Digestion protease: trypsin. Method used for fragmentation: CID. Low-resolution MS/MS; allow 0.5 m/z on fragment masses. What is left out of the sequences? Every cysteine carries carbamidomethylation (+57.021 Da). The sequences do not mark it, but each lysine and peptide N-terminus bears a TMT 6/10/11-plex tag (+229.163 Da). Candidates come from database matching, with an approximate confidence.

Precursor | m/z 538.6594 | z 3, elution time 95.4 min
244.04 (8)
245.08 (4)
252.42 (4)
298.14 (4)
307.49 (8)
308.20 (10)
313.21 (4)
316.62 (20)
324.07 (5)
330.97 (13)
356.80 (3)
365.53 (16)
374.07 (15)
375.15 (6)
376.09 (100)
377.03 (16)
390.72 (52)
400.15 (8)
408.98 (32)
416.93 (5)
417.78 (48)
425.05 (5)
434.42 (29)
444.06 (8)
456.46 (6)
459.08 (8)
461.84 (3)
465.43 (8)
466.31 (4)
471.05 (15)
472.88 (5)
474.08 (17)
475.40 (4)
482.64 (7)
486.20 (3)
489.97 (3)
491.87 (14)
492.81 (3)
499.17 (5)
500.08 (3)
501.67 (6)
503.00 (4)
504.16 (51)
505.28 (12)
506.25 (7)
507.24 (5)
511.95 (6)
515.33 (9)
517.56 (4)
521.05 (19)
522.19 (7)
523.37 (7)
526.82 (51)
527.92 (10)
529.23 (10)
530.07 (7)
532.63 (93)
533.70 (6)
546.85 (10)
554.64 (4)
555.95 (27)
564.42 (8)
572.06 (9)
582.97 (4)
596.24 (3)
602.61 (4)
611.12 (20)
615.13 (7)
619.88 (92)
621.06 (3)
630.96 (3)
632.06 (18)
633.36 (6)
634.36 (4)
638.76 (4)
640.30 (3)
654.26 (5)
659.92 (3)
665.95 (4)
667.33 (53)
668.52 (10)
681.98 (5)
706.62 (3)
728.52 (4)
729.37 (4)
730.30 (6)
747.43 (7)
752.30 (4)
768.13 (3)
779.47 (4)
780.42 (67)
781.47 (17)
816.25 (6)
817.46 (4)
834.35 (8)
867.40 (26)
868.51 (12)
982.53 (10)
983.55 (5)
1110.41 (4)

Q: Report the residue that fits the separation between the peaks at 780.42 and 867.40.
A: Peak-to-peak difference 86.98; matches serine (S), residue mass 87.03.

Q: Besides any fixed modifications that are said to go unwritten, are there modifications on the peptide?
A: No, none to report.

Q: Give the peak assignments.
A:
  376.09 y1+ +K
  504.16 y2+ +Q
  316.62 y3++ +Q
  374.07 y4++ +D
  834.35 y5+ +S
  417.78 y5++
  474.08 y6++ +L
  572.06 y8++ +PV
  471.05 b2+ +QL
  667.33 b4+ +PV
  780.42 b5+ +L
  390.72 b5++
  867.40 b6+ +S
  434.42 b6++
  982.53 b7+ +D
  491.87 b7++
  1110.41 b8+ +Q
  555.95 b8++
  619.88 b9++ +Q
  486.20 y2-H2O+
  546.85 b8-H2O++
  532.63 precursor-H2O+++
  377.03 y1+ iso1
  505.28 y2+ iso1
  668.52 b4+ iso1
  781.47 b5+ iso1
  868.51 b6+ iso1
  983.55 b7+ iso1

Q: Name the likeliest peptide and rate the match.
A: QLPVLSDQQK, 99%

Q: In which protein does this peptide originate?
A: Exportin-T (Xpot, Q9CRT8, Mus musculus), residues 361 to 370.

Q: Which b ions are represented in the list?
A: b2, b4, b5, b6, b7, b8 and b9.

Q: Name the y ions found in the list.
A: y1, y2, y3, y4, y5, y6 and y8.

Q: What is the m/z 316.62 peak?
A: The ion at m/z 316.62 is y3++, corresponding to the last 3 residues (QQK), charge 2+.